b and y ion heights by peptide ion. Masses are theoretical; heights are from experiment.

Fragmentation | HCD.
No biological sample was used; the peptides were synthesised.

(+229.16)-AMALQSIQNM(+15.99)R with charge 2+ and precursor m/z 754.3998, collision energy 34
175.12 59 y1
301.21 100 b1
432.25 77 b2
503.28 90 b3
616.37 84 b4
744.43 70 b5
764.37 12 y6
831.46 67 b6
892.43 21 y7
944.54 39 b7
1005.51 12 y8
1072.60 36 b8
1076.55 19 y9
1186.65 12 b9
1207.59 21 y10

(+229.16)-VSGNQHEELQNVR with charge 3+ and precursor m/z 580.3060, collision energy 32
175.12 16 y1
274.19 4 y2
329.24 6 b1
388.23 7 y3
416.27 6 b2
426.73 38 b6^2
473.29 9 b3
491.25 51 b7^2
512.76 42 y8^2
516.29 20 y4
555.77 44 b8^2
576.79 2 y9^2
587.34 35 b4
612.31 11 b9^2
629.37 32 y5
633.81 2 y10^2
662.32 3 y11^2
676.34 11 b10^2
705.84 7 y12^2
715.39 92 b5
733.37 10 b11^2
758.42 66 y6
782.90 4 b12^2
852.45 3 b6
887.46 100 y7
1024.52 20 y8

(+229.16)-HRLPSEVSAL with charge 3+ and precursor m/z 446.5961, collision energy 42
132.10 52 y1
203.14 9 y2
262.17 10 b2^2
318.71 4 b3^2
367.23 6 b1
410.75 15 b5^2
475.27 100 b6^2
523.33 5 b2
524.81 15 b7^2
568.32 9 b8^2
636.41 2 b3
820.50 1 b5
949.54 12 b6

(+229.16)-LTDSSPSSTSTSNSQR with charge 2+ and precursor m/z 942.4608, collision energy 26
175.12 12 y1
343.25 26 b1
390.21 2 y3
444.30 11 b2
559.33 100 b3
591.28 4 y5
646.36 11 b4
692.33 4 y6
733.39 30 b5
779.36 5 y7
880.41 4 y8
917.48 5 b7
967.44 4 y9
1004.51 5 b8
1105.56 4 b9
1151.53 33 y11
1192.59 2 b10
1238.56 10 y12
1293.64 5 b11
1325.59 82 y13
1380.67 2 b12
1440.62 9 y14
1494.71 3 b13
1541.67 22 y15
1709.80 4 b15

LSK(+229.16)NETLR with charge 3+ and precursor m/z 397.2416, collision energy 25
175.12 13 y1
201.12 9 b2
279.69 2 b3^2
288.20 7 y2
316.67 2 y5^2
336.72 3 b4^2
389.25 33 y3
401.24 3 b5^2
495.30 56 y6^2
518.29 14 y4
538.82 100 y7^2
558.38 7 b3
632.34 23 y5

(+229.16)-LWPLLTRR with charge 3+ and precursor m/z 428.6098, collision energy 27
175.12 51 y1
216.64 5 y3^2
273.18 14 y4^2
331.22 3 y2
343.25 19 b1
378.25 17 y6^2
432.27 38 y3
471.29 20 y7^2
529.33 100 b2
545.35 34 y4
555.36 45 b7^2
658.44 8 y5
739.47 35 b4
755.49 7 y6
852.55 4 b5

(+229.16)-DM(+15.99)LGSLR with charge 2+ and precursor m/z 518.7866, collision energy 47
175.12 100 y1
288.20 15 y2
345.20 53 b1
375.24 7 y3
432.26 25 y4
492.23 11 b2
545.34 15 y5
605.32 2 b3
662.34 3 b4
749.37 2 b5

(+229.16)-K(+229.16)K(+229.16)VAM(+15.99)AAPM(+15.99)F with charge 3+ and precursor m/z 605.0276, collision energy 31
166.09 3 y1
313.12 5 y2
410.17 45 y3
481.21 2 y4
522.38 1 b3^2
557.90 2 b4^2
631.42 4 b5^2
666.94 19 b6^2
702.45 100 b7^2
824.50 4 b9^2